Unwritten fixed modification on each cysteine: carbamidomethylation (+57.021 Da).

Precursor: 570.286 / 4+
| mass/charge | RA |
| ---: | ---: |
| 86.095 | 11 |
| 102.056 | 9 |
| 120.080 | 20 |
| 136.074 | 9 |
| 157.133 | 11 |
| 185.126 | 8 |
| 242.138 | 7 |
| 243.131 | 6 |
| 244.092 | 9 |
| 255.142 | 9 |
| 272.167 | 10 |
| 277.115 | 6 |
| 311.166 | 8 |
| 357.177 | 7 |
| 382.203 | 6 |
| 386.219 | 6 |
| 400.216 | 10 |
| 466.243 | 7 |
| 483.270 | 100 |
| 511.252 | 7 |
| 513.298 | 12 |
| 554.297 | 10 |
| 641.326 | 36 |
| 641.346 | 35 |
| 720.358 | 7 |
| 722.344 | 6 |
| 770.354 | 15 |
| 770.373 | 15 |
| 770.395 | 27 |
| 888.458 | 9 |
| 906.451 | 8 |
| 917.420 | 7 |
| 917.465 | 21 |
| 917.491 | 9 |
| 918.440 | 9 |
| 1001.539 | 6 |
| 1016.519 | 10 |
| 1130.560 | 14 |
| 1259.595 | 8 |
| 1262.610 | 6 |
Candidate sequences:
* ALGSAIEYTIENVFESAPNPR [confident, 99%]
PTMs: none | Calculated monoisotopic mass: 2277.1277 Da | Share of listed intensity explained: 77% | Bond coverage: 14 of 20 | Protein: Collagen alpha-3(VI) chain (COL6A3, P12111) | Protein positions: 2714-2734 | Organism: Homo sapiens | Neutral mass: 2277.115 Da
Fragment matches: {"272.167": "y2", "386.219": "y3", "483.270": "y4", "242.138": "y4(2+)", "554.297": "y5", "641.346": "y6", "770.373": "y7", "917.465": "y8", "1016.519": "y9", "1130.560": "y10", "1259.595": "y11", "185.126": "b2", "400.216": "b5", "513.298": "b6", "906.451": "b9", "1262.610": "b12", "255.142": "y2-NH3", "466.243": "y4-NH3", "311.166": "b4-H2O", "382.203": "b5-H2O", "888.458": "b9-H2O", "1001.539": "b10-H2O", "157.133": "a2", "243.131": "IE internal", "244.092": "EN internal", "277.115": "FE internal", "357.177": "IEN internal", "86.095": "imm(L/I)", "102.056": "imm(E)", "120.080": "imm(F)", "136.074": "imm(Y)"}

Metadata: The sample under study is from Homo sapiens. The proteins had been digested by trypsin. MS instrument: TripleTOF 5600.